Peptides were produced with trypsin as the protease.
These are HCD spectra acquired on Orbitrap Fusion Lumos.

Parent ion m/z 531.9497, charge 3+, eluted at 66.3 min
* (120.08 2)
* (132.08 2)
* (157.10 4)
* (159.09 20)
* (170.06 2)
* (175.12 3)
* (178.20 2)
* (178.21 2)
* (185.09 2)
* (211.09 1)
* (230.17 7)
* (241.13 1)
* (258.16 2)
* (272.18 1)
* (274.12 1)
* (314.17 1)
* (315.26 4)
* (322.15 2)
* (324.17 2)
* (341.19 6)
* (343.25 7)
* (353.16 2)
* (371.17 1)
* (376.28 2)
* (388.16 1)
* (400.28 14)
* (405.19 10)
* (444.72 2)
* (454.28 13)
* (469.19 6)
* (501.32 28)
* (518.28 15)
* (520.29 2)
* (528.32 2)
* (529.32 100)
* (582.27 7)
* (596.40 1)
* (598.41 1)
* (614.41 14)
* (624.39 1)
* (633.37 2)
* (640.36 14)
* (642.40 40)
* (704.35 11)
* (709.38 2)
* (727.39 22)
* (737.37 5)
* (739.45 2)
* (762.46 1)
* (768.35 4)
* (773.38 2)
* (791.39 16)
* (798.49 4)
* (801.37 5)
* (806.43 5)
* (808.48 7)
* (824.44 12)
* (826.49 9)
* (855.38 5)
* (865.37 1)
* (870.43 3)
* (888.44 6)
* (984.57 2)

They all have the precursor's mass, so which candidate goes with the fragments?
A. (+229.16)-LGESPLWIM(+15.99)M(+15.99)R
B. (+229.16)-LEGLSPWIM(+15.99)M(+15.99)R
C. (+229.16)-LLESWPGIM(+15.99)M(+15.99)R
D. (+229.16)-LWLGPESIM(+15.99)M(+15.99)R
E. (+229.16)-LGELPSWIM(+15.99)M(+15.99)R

Best fit: E
Matches among the b and y ions: 9 for A, 9 for B, 5 for C, 5 for D and 12 for E.

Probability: 0.99
Peak annotations:
mz,ion
157.10,internal-PS-CO
159.09,imm W
175.12,y1
185.09,internal-PS
230.17,whole tag
258.16,y2-CH4SO
274.12,internal-SW
315.26,a1
322.15,y2
343.25,b1
353.16,internal-PSW-H2O
371.17,internal-PSW
400.28,b2
405.19,y3-CH4SO
469.19,y3
501.32,a3
518.28,y4-CH4SO
529.32,b3
582.27,y4
614.41,a4
624.39,b4-H2O
642.40,b4
704.35,y5-CH4SO
739.45,b5
768.35,y5
791.39,y6-CH4SO
798.49,a6
808.48,b6-H2O
826.49,b6
855.38,y6
888.44,y7-CH4SO